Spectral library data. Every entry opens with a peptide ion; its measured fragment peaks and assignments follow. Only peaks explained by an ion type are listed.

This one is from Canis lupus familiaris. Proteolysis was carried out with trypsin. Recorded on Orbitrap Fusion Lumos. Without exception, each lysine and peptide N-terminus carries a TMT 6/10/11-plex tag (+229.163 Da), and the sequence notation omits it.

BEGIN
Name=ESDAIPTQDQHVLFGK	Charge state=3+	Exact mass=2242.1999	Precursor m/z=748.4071
m/e	rel. int.	label
101.071	27	immonium Q
110.071	260	immonium H
181.097	25	int. PT-18
199.108	41	int. PT
209.139	70	int. HV-28
230.170	355	cleaved tag
237.134	46	int. HV
244.093	32	int. QD
266.125	47	int. QH
331.217	45	a1
345.143	25	int. TQD
359.213	35	b1
365.192	57	int. QHV
376.276	144	y1
433.297	353	y2
442.193	204	int. PTQD
446.245	47	b2
561.272	389	b3
570.252	71	int. PTQDQ
580.365	477	y3
604.316	43	a4
632.309	619	b4
693.451	758	y4
707.310	54	int. PTQDQH
717.399	180	a5
745.394	1000	b5
792.518	270	y5
929.580	101	y6
943.495	44	b7
1040.610	35	y7-17
1186.580	165	b9
1297.608	31	b10-17
1314.639	227	b10
1401.773	29	y10
1451.693	79	b11
1550.766	54	b12
END
ID confidence: confident